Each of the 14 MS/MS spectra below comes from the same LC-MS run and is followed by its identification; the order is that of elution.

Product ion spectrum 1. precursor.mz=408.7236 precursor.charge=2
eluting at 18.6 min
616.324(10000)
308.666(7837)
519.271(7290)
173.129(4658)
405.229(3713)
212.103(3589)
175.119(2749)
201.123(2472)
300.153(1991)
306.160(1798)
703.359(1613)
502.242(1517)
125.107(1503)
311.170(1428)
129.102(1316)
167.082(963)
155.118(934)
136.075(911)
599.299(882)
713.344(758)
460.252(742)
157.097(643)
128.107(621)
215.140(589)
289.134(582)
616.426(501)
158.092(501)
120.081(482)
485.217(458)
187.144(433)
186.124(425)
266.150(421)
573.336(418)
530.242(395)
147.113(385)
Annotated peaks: 158.09 [y1-NH3+] | 173.13 [a2+] | 175.12 [y1+] | 201.12 [b2+] | 212.10 [int PN] | 289.13 [y2-NH3+] | 300.15 [y5-NH3++] | 306.16 [y2+] | 308.67 [y5++] | 311.17 [int PNV] | 405.23 [y3+] | 502.24 [y4-NH3+] | 519.27 [y4+] | 599.30 [y5-NH3+] | 616.32 [y5+] | 703.36 [y6+]
Top candidate: LSPNVMR (high, 99%)
Monoisotopic mass: 815.4324 Da
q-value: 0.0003

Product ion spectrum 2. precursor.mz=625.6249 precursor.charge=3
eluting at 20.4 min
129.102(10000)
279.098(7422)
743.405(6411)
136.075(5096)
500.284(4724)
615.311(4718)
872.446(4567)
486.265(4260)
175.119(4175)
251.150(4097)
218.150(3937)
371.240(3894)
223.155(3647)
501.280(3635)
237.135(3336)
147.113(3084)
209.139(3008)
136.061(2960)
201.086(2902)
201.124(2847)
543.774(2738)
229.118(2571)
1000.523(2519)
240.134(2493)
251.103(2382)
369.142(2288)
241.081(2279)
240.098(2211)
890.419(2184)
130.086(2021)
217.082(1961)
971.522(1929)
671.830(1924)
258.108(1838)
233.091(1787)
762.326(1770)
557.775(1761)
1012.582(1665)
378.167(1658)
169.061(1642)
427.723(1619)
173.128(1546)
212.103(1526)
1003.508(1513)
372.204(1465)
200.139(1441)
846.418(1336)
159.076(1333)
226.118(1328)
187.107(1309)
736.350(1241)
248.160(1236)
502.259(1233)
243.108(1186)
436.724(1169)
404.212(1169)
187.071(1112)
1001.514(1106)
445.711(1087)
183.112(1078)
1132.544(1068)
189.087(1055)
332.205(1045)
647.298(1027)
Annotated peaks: 129.10 [y1-H2O+] | 130.09 [y1-NH3+] | 147.11 [y1+] | 159.08 [a2+] | 169.06 [b2-H2O+] | 187.07 [b2+] | 200.14 [y2-H2O+] | 201.12 [y2-NH3+] | 218.15 [y2+] | 240.10 [b3-H2O+] | 258.11 [b3+] | 369.14 [b4-H2O+] | 404.21 [y4+] | 445.71 [y8++] | 502.26 [y9++] | 557.78 [y10-H2O++] | 647.30 [y6+] | 671.83 [y12-NH3++] | 736.35 [y13-NH3++] | 762.33 [y7+] | 890.42 [y8+] | 1003.51 [y9+] | 1132.54 [y10+]
Top candidate: EGAEEQVEIKDNEGEAK (high, 99%)
Monoisotopic mass: 1873.8541 Da
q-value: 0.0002
Likely co-fragmented peptide: YDVEKDEPVR, 2+, precursor 625.31. Ions: 175.12 [y1+] | 279.10 [b2+] | 371.24 [y3+] | 378.17 [b3+] | 500.28 [y4+] | 615.31 [y5+] | 743.41 [y6+] | 872.45 [y7+]

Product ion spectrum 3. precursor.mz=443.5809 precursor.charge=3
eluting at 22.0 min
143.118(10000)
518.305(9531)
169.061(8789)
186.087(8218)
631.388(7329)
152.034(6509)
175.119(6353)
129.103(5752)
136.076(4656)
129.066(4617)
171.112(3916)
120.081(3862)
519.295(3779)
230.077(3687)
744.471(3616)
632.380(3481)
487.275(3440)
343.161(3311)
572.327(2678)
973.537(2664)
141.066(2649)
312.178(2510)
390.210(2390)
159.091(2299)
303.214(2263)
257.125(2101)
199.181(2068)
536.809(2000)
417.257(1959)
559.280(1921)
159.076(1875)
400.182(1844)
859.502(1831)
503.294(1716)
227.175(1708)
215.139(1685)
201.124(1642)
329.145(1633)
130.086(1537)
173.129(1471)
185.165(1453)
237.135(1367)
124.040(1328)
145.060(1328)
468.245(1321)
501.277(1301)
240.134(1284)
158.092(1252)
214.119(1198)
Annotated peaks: 129.10 [y1-H2O+] | 130.09 [y1-NH3+] | 158.09 [a2+] | 169.06 [b2-NH3+] | 186.09 [b2+] | 257.13 [b3+] | 303.21 [y2+] | 329.15 [int VND] | 343.16 [int NDL] | 400.18 [int AVND] | 417.26 [y3+] | 487.28 [y8++] | 501.28 [y4-NH3+] | 518.31 [y4+] | 536.81 [y9++] | 572.33 [y10++] | 631.39 [y5+] | 744.47 [y6+] | 859.50 [y7+] | 973.54 [y8+]
Top candidate: GQAVNDLITNRK (high, 99%)
Monoisotopic mass: 1327.7208 Da
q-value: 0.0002

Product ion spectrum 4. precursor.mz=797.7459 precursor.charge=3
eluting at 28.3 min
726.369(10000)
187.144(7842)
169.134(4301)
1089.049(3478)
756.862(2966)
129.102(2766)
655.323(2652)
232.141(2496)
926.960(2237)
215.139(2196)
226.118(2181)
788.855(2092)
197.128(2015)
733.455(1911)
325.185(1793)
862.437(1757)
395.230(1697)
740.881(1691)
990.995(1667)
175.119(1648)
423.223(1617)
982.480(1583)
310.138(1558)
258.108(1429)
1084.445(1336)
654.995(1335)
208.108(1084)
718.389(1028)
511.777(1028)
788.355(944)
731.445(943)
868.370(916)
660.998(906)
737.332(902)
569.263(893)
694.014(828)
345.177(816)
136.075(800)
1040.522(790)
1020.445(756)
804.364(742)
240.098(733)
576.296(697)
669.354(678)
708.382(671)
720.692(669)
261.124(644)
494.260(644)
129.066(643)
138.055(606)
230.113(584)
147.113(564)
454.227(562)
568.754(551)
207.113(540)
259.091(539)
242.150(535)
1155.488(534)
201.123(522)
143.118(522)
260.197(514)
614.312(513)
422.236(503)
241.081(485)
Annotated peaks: 175.12 [y1+] | 187.14 [a2+] | 197.13 [b2-H2O+] | 215.14 [b2+] | 232.14 [y2+] | 325.19 [int PVQ] | 345.18 [int KDT] | 454.23 [int PVQE] | 511.78 [y9++] | 576.30 [y10++] | 694.01 [y18+++] | 708.38 [y6+] | 726.37 [y19+++] | 740.88 [y13++] | 862.44 [y15++] | 926.96 [y16++] | 982.48 [y17-NH3++] | 991.00 [y17++] | 1040.52 [y18++] | 1089.05 [y19++]
Top candidate: TLPVQEKDTVEESARPHLEGR (high, 99%)
Monoisotopic mass: 2390.2190 Da
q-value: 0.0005

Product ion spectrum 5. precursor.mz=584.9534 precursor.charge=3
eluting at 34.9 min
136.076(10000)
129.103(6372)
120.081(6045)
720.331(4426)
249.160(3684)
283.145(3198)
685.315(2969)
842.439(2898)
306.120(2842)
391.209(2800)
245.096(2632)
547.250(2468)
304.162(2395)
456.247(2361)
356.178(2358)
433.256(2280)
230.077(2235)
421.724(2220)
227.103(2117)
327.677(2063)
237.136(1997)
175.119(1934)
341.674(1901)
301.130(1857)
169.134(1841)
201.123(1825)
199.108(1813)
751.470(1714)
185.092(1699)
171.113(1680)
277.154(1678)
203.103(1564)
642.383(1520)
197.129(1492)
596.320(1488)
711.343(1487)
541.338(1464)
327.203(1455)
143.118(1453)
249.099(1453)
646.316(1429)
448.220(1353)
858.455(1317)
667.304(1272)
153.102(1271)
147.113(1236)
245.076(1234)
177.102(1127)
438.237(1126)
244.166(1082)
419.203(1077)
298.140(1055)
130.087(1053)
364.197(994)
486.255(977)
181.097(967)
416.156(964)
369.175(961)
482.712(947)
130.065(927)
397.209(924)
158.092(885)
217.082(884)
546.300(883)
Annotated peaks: 136.08 [immonium Y] | 230.08 [b3+] | 327.20 [int PTK] | 416.16 [int HYD] | 421.72 [y7++] | 433.26 [int PVVH] | 456.25 [int PTKE] | 547.25 [y4+] | 596.32 [int PVVHY] | 646.32 [y5+] | 667.30 [b7-H2O+] | 685.32 [b7+] | 711.34 [int PVVHYD] | 842.44 [y7+]
Top candidate: GGDPTKEPEPVVHYDI (fairly high, 90%)
Monoisotopic mass: 1751.8366 Da
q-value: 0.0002

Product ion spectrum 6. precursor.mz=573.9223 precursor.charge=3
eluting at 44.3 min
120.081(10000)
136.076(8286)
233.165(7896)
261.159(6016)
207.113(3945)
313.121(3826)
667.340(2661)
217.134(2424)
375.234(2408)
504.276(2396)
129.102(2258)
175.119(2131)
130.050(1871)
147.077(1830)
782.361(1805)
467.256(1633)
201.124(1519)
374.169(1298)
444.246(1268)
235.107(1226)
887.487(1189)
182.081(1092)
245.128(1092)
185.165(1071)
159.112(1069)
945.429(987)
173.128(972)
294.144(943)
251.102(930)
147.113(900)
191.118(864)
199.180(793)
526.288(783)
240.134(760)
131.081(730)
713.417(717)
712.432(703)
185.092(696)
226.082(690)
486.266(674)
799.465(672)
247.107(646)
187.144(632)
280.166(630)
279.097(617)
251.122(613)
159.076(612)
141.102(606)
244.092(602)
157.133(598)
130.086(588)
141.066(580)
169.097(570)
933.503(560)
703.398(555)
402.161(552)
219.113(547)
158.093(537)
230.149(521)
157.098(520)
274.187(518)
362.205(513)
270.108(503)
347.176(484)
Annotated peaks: 120.08 [immonium F] | 131.08 [a2+] | 136.08 [immonium Y] | 141.07 [b2-H2O+] | 158.09 [y1-NH3+] | 159.08 [b2+] | 175.12 [y1+] | 270.11 [b3-H2O+] | 274.19 [y2+] | 374.17 [a4+] | 375.23 [y3+] | 402.16 [b4+] | 486.27 [y4-H2O+] | 504.28 [y4+] | 667.34 [y5+] | 782.36 [y6+] | 945.43 [y7+]
Top candidate: GTENPFEYDYETVR (high, 99%)
Monoisotopic mass: 1718.7424 Da
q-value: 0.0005

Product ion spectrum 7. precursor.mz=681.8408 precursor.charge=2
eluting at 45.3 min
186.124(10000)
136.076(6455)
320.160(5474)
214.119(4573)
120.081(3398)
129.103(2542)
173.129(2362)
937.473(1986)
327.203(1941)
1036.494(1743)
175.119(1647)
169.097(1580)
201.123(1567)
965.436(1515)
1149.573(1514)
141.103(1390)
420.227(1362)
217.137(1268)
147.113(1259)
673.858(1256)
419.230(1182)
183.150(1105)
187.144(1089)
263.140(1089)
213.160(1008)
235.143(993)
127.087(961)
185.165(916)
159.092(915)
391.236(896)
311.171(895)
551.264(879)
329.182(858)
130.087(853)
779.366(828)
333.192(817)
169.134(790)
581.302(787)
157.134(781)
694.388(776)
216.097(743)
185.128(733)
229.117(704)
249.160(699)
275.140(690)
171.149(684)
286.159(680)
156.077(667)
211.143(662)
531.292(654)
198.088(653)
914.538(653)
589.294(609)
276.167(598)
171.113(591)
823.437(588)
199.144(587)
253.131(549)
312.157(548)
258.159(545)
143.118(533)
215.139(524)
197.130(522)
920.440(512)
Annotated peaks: 129.10 [y1-H2O+] | 130.09 [y1-NH3+] | 147.11 [y1+] | 159.09 [immonium W] | 186.12 [a2+] | 214.12 [b2+] | 327.20 [b3+] | 333.19 [y2+] | 420.23 [y3+] | 551.26 [y4+] | 779.37 [y6+] | 965.44 [y8+] | 1036.49 [y9+] | 1149.57 [y10+]
Top candidate: NVLAGEVEMSWK (high, 99%)
Monoisotopic mass: 1361.6649 Da
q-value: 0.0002

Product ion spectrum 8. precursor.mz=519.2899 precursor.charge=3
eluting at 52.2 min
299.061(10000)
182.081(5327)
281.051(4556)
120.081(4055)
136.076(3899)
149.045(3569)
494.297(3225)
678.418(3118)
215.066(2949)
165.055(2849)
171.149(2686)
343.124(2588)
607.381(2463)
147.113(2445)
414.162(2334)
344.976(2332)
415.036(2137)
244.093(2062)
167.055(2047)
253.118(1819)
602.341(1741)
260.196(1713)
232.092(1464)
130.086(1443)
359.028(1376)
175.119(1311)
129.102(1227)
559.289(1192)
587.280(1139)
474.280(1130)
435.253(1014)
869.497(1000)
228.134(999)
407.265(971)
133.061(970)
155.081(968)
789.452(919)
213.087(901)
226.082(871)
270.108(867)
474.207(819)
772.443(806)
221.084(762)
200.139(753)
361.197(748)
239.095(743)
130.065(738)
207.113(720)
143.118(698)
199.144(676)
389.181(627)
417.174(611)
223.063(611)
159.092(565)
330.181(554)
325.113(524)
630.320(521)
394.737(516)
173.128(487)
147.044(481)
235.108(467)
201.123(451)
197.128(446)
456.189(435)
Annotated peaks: 159.09 [immonium W] | 175.12 [y1+] | 361.20 [y2+] | 435.25 [y7++] | 474.28 [y3+] | 602.34 [y4+] | 772.44 [y6+] | 869.50 [y7+]
Top candidate: GSLNITTPGIQIWR (fairly high, 90%)
Monoisotopic mass: 1554.8518 Da
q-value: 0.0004

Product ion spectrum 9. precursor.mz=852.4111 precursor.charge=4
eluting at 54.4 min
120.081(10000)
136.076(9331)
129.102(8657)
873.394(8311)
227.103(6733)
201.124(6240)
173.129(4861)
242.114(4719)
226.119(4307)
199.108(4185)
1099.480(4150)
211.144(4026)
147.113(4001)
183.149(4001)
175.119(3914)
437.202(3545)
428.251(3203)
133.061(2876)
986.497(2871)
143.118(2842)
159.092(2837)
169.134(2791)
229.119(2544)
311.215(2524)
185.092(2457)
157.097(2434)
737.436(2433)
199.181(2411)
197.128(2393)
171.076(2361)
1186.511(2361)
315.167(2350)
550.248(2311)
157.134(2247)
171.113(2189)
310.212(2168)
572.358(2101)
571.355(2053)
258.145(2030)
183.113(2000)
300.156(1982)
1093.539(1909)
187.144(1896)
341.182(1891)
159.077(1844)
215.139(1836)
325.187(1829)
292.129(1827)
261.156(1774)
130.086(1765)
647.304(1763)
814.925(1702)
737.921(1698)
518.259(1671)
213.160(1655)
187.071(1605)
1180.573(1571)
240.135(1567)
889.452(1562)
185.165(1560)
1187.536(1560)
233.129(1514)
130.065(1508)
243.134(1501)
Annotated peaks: 129.10 [y1-H2O+] | 130.09 [y1-NH3+] | 136.08 [immonium Y] | 147.11 [y1+] | 173.13 [a2+] | 183.11 [b2-H2O+] | 201.12 [b2+] | 226.12 [int APG] | 242.11 [int PGS] | 261.16 [y2+] | 300.16 [int LDA] | 437.20 [y8++] | 518.26 [y5+] | 550.25 [y10++] | 647.30 [y6+] | 873.39 [y8+] | 1099.48 [y10+] | 1186.51 [y11+]
Top candidate: LSAEDLDAPGSPNSHIVYQLLSPEPEEGAENK (fairly high, 90%)
Monoisotopic mass: 3405.6212 Da
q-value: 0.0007

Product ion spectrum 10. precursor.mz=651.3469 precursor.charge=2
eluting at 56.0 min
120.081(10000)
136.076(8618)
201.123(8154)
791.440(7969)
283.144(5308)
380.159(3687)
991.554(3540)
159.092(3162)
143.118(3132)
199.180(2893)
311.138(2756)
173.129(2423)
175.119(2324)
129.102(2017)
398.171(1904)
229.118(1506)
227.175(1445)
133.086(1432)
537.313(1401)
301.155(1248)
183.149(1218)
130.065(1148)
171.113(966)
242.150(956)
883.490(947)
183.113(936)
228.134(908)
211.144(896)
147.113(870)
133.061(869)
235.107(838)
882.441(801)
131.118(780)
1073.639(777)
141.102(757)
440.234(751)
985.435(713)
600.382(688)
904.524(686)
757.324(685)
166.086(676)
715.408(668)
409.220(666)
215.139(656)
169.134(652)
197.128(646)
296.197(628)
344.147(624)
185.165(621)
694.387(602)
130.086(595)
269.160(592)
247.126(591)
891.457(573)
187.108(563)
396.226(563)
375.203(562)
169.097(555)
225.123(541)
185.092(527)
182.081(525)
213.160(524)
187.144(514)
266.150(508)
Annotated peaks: 120.08 [immonium F] | 136.08 [immonium Y] | 169.10 [int SV-H2O] | 173.13 [int SL-CO] | 175.12 [y1+] | 183.11 [int SL-H2O] | 183.15 [int LP-CO] | 185.09 [int PS] | 187.11 [int SV] | 201.12 [int SL] | 211.14 [int LP] | 235.11 [int FS] | 283.14 [a2+] | 311.14 [b2+] | 380.16 [b3-H2O+] | 396.23 [y7++] | 398.17 [b3+] | 409.22 [y3+] | 694.39 [y6+] | 791.44 [y7+] | 904.52 [y8+] | 991.55 [y9+]
Top candidate: YFSLPSVVFSR (high, 99%)
Monoisotopic mass: 1300.6816 Da
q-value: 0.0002

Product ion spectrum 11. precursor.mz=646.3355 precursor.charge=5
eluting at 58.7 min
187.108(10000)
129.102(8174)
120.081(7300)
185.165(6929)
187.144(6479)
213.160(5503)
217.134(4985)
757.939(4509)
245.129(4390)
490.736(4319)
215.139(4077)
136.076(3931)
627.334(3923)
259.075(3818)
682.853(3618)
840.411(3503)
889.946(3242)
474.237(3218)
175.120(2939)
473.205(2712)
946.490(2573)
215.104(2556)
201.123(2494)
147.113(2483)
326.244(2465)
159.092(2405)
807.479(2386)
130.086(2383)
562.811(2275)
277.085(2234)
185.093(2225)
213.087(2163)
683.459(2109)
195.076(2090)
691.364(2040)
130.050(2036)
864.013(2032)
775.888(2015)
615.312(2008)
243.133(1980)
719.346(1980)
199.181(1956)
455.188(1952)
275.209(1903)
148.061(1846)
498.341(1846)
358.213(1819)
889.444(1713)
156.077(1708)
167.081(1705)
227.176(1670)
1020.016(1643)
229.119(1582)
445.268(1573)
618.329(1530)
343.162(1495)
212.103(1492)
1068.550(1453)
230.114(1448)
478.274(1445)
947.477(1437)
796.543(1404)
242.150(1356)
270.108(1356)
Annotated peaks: 129.10 [y1-H2O+] | 130.09 [y1-NH3+] | 147.11 [y1+] | 213.09 [b2-CH4SO+] | 242.15 [y6+++] | 259.08 [b2-H2O+] | 275.21 [y2+] | 277.09 [b2+] | 473.21 [b4-H2O+] | 562.81 [y10++] | 618.33 [y11-H2O++] | 627.33 [y11++] | 682.85 [y12-NH3++] | 691.36 [y12++]
Top candidate: EM[+15.9949]ITLETTLEKLEGELQEANQSHQALKK (fairly high, 90%)
Monoisotopic mass: 3226.6391 Da
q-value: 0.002

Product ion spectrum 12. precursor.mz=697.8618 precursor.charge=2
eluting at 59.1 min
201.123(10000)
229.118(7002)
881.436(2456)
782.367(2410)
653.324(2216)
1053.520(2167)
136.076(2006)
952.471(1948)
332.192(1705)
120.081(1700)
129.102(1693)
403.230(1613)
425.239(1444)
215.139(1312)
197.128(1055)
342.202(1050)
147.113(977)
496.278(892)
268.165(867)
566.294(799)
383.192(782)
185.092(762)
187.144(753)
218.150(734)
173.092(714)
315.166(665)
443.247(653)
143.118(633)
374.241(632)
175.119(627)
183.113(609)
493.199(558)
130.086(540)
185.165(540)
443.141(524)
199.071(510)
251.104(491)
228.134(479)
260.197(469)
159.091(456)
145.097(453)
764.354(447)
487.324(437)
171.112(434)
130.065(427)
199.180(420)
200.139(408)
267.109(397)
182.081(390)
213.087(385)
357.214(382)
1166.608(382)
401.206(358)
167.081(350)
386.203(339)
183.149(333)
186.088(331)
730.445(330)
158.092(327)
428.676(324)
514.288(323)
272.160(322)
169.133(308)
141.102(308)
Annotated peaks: 129.10 [y1-H2O+] | 130.09 [y1-NH3+] | 136.08 [immonium Y] | 143.12 [int AV-CO] | 145.10 [int TA-CO] | 147.11 [y1+] | 158.09 [int AN-CO] | 171.11 [int AV] | 173.09 [int TA] | 186.09 [int AN] | 187.14 [int LT-CO] | 197.13 [int LT-H2O] | 200.14 [y2-H2O+] | 201.12 [a2+] | 215.14 [int LT] | 218.15 [y2+] | 229.12 [b2+] | 251.10 [int SY] | 272.16 [int TAV] | 315.17 [y3-NH3+] | 332.19 [y3+] | 342.20 [b3+] | 386.20 [y4-NH3+] | 403.23 [y4+] | 425.24 [b4-H2O+] | 443.25 [b4+] | 496.28 [b5-H2O+] | 514.29 [b5+] | 566.29 [y5+] | 653.32 [y6+] | 764.35 [y7-H2O+] | 782.37 [y7+] | 881.44 [y8+] | 952.47 [y9+] | 1053.52 [y10+] | 1166.61 [y11+]
Top candidate: DLLTAVESYANAK (high, 99%)
Monoisotopic mass: 1393.7089 Da
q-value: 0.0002

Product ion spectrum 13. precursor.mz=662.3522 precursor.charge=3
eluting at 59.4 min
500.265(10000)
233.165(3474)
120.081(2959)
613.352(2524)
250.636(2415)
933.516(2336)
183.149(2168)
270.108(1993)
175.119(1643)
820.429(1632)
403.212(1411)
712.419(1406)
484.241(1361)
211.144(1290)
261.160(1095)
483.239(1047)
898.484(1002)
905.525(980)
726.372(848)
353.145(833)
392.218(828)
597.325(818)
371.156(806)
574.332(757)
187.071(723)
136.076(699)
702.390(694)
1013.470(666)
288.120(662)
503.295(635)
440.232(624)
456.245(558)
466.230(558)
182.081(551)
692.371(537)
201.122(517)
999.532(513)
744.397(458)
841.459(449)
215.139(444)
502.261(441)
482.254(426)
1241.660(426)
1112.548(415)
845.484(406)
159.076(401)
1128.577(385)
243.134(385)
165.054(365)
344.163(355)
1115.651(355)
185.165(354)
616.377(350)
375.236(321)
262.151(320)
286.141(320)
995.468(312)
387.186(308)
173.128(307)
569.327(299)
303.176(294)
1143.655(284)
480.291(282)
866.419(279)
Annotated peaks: 120.08 [immonium F] | 159.08 [int TG] | 175.12 [y1+] | 183.15 [int IP-CO] | 187.07 [int GE] | 211.14 [int IP] | 215.14 [int TI] | 233.17 [a2+] | 243.13 [int LE] | 250.64 [y4++] | 261.16 [b2+] | 270.11 [int PGD] | 286.14 [int GEV] | 288.12 [int ETG] | 371.16 [int PGDT] | 387.19 [int GDTI] | 403.21 [y3+] | 482.25 [y4-H2O+] | 483.24 [y4-NH3+] | 484.24 [int PGDTI] | 500.27 [y4+] | 597.33 [int PGDTIL] | 613.35 [y5+] | 712.42 [y6+] | 744.40 [b7+] | 841.46 [y7+] | 898.48 [y8+] | 999.53 [y9+] | 1128.58 [y10+] | 1241.66 [y11+]
Top candidate: IFPGDTILETGEVIPPMR (high, 99%)
Monoisotopic mass: 1984.0339 Da
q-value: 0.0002

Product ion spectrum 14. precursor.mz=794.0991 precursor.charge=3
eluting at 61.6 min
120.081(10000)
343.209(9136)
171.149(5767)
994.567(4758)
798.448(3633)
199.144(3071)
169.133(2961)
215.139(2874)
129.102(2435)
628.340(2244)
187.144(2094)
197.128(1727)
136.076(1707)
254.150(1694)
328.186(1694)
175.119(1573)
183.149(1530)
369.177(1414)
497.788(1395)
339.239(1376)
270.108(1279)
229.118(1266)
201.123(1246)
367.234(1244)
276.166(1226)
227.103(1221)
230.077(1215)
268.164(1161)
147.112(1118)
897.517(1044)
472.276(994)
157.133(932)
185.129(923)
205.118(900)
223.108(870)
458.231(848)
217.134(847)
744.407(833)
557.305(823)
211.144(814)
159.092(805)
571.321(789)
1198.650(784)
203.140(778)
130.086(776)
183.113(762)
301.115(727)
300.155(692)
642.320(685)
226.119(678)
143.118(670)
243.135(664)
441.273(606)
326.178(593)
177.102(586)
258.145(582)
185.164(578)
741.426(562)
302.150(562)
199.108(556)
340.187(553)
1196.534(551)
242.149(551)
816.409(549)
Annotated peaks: 120.08 [immonium F] | 157.13 [int IA-CO] | 175.12 [y1+] | 183.15 [int PL-CO] | 185.13 [int IA] | 187.14 [a2+] | 197.13 [b2-H2O+] | 199.11 [int TP] | 211.14 [int PL] | 215.14 [b2+] | 230.08 [int ND] | 242.15 [int GIA] | 254.15 [int PVG] | 268.16 [int PLG] | 302.15 [int GFP] | 326.18 [y3-NH3+] | 343.21 [y3+] | 367.23 [int PLGV] | 458.23 [y4+] | 497.79 [y10++] | 557.31 [y5+] | 571.32 [y11++] | 628.34 [y6+] | 741.43 [y7+] | 798.45 [y8+] | 816.41 [b8+] | 897.52 [y9+] | 994.57 [y10+] | 1198.65 [y12+]
Top candidate: TLITNDGTPLGVGFPVGIAVDPAR (high, 99%)
Monoisotopic mass: 2379.2798 Da
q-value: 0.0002

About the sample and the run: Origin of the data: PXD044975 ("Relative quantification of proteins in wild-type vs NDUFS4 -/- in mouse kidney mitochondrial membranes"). The sample comes from Mus musculus. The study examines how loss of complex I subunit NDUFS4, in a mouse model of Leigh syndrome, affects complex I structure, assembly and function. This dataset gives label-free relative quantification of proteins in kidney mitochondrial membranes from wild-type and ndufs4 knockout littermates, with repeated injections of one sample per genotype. Conditions of this sample: material: kidney mitochondrial membranes; genotype: wild type; health: healthy; time: age 4-5 weeks. Protein cleavage by trypsin. Precursors were fragmented using HCD; instrument: Q Exactive HF.